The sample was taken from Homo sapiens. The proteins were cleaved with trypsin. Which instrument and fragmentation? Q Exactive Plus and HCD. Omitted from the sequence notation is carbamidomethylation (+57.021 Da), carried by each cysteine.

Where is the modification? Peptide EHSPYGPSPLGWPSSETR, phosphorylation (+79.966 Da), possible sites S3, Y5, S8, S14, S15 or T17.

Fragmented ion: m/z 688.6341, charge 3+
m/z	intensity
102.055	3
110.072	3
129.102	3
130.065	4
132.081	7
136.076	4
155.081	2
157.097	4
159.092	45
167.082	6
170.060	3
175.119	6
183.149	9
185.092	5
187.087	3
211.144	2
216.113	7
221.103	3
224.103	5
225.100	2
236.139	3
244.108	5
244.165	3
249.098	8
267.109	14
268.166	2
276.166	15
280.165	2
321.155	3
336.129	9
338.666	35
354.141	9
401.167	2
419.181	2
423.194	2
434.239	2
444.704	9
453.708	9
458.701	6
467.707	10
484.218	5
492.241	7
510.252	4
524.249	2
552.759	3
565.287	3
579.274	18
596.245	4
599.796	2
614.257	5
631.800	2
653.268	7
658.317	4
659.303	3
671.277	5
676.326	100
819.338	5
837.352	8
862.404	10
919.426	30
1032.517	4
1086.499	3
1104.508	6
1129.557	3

Localization to S8 is in line with b5 at 614.257 and b6 at 671.277; localization to Y5 is not. It is S8, and not S3, that fits b3 at 354.141, b5 at 614.257 and b6 at 671.277. For y6++ at 338.666, y6 at 676.326 and y8 at 919.426, S8 gives a match and placement on S14 gives none. The modification sits at S8, so the peptide is EHSPYGPS[Phospho]PLGWPSSETR.

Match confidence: 99%
What each peak is: a1 102.06, imm H 110.07, imm Y 136.08, int. GP 155.08, int. SP-CO 157.10, imm W 159.09, int. SP-H2O 167.08, y1 175.12, int. PL-CO 183.15, int. SP 185.09, int. PL 211.14, int. GW-CO 216.11, int. HS 225.10, int. GW 244.11, b2-H2O 249.10, b2 267.11, int. PLG 268.17, y2 276.17, b3-H2O 336.13, y6++ 338.67, b3 354.14, int. PSSE 401.17, b8-H3PO4++ 419.18, y7-NH3++ 423.19, b9-H3PO4++ 467.71, y4 492.24, b10-H3PO4++ 524.25, b11-H3PO4++ 552.76, y10++ 565.29, y5 579.27, b5-H2O 596.25, y11-H3PO4++ 599.80, b5 614.26, b6-H2O 653.27, y6-H2O 658.32, y6-NH3 659.30, b6 671.28, y6 676.33, b8-H3PO4 837.35, y7 862.40, y8 919.43, y9 1032.52, b11-H3PO4 1104.51, y10 1129.56